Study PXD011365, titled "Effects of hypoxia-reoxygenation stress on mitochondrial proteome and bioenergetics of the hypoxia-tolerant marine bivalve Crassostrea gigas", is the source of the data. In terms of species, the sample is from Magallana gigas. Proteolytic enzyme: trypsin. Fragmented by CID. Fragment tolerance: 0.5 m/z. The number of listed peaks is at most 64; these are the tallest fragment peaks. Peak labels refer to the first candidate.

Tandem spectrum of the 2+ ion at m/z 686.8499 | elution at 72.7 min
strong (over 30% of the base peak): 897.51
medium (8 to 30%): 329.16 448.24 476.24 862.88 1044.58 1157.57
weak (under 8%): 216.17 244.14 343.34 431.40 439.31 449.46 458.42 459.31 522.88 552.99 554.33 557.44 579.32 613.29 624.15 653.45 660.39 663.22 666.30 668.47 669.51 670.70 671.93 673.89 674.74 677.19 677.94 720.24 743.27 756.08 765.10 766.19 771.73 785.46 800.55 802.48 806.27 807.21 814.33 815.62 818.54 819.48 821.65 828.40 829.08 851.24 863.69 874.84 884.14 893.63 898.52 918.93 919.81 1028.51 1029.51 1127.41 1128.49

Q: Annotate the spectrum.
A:
y3 +TYR	439.31
y4 +D	554.33
y6 +FV	800.55
y7 +P	897.51
y8 +F	1044.58
y8^2+	522.88
y9 +L	1157.57
y9^2+	579.32
b2 +TN	216.17
b3 +L	329.16
b4 +F	476.24
b7 +PFV	819.48
b4-H2O	458.42
b4-NH3	459.31
a4	448.24
parent-H2O^2+	677.94
y7 iso1	898.52

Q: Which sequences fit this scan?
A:
* TNLFPFVDTYR (very strong, 99%)